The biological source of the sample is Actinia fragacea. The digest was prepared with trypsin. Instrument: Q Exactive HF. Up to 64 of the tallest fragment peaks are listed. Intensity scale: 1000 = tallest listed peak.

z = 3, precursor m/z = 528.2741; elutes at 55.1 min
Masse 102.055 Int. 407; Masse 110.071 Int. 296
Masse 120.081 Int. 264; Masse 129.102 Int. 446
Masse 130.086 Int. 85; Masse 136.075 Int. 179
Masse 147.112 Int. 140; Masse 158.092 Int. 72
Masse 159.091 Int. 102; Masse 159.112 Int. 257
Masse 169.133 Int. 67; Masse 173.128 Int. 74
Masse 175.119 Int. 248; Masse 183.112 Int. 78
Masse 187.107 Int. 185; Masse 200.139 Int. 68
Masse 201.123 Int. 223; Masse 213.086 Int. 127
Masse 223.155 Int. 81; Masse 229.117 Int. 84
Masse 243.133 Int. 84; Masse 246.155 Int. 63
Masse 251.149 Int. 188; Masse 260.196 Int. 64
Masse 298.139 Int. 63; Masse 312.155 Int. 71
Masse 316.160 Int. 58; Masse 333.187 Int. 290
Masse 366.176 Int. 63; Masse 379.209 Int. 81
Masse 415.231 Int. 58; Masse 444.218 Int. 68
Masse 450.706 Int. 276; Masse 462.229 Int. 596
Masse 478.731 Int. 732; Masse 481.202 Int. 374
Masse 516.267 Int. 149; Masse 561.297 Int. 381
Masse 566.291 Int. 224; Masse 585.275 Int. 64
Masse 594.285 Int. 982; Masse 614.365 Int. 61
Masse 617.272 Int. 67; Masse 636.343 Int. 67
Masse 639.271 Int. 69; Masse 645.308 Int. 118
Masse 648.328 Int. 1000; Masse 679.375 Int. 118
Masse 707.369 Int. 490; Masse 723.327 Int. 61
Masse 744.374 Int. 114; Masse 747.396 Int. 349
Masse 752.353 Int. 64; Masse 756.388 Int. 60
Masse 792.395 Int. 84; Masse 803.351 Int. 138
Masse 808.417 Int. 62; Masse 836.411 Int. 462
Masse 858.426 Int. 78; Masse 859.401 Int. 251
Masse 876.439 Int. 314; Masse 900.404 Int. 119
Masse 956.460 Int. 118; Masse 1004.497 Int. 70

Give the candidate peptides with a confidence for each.
  HLDDLIEVSVESAR 99%

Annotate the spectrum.
102.055 imm(E), 110.071 imm(H), 158.092 y1-NH3, 159.112 int VS-CO, 175.119 y1, 187.107 int VS, 201.123 int LD-CO, 223.155 a2, 229.117 int LD, 243.133 int IE, 246.155 y2, 251.149 b2, 316.160 y3-NH3, 333.187 y3, 366.176 b3, 444.218 y4-H2O, 462.229 y4, 481.202 b4, 561.297 y5, 566.291 a5, 594.285 b5, 648.328 y6, 679.375 a6, 707.369 b6, 747.396 y7, 808.417 a7, 836.411 b7, 858.426 y8-H2O, 876.439 y8, 1004.497 b9-H2O